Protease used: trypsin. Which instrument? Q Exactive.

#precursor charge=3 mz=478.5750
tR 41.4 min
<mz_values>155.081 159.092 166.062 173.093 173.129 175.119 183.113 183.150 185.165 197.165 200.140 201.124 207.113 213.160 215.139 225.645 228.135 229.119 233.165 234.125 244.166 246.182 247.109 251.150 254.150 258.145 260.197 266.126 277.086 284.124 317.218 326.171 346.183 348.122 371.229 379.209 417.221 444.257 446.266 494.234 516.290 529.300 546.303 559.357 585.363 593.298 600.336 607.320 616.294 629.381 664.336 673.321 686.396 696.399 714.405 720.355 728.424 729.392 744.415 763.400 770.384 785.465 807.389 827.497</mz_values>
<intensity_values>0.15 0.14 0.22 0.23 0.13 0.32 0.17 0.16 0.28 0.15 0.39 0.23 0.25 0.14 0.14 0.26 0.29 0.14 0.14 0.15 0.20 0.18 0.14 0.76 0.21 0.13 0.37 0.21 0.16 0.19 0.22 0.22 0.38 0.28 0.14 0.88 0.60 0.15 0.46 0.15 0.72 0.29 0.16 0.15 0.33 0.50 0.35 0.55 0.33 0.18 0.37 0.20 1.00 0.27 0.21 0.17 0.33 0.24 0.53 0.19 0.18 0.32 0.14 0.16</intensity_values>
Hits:
* IHQVEYAM[+15.9949]EAVK (99%)
Error: +0.8 ppm | Intensity explained: 30% | Cleavages seen: 8 of 11 | Measured neutral mass: 1432.703 Da | Order not fixed by the main ion series: I1-H2, V4-E5, V11-K12
Marked peaks:
ion	m/z
b3	379.209
b2	251.150
b5	607.320
y5	593.298
y4	446.266
y6	664.336
y6-CH4SO	600.336
y5-CH4SO	529.300
int(AM[+15.9949]E)	348.122
y3	317.218
y7-CH4SO	763.400
y2	246.182
b6	770.384
int(HQVE)	494.234